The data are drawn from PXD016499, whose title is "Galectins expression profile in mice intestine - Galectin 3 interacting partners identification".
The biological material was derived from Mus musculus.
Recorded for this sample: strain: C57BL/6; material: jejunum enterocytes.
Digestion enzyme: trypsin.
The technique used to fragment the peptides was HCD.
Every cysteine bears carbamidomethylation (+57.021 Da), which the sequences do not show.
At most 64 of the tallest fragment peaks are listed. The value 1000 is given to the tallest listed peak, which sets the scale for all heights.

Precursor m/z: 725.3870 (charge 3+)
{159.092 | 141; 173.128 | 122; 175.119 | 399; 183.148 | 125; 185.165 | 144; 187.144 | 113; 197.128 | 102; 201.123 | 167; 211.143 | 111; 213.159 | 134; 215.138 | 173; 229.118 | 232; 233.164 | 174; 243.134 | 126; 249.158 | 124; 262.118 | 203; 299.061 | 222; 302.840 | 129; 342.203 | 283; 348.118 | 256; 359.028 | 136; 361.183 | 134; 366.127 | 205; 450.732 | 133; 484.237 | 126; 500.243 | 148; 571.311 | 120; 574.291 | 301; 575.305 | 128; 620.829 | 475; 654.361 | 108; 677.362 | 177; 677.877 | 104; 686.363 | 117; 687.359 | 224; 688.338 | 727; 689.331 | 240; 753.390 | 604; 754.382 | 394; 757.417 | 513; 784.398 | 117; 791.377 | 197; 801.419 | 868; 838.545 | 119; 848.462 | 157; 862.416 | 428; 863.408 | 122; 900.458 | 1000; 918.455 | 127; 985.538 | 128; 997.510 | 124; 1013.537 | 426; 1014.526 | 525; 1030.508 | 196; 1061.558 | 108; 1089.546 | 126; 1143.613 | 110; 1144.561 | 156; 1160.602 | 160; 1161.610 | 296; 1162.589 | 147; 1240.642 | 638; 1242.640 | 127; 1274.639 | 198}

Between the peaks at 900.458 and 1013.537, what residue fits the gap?
Peak-to-peak difference 113.079; matches leucine or isoleucine (L/I), residue mass 113.084.

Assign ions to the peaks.
y1 = 175.119; y3 = 361.183; y6 = 574.291; y7 = 688.338; y8 = 801.419; y10 = 1014.526; y11 = 1161.610; b4 = 500.243; b7 = 753.390; b8 = 900.458; b8++ = 450.732; b9 = 1013.537; b10 = 1160.602; b11 = 1274.639; b12++ = 687.359; y8-NH3 = 784.398; y10-NH3 = 997.510; y11-NH3 = 1144.561; a9 = 985.538; int VL-CO = 185.165; int VL = 213.159; int FN = 262.118

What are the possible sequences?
{"RVDEPGVFIFNVLNGGVADR": "99%"}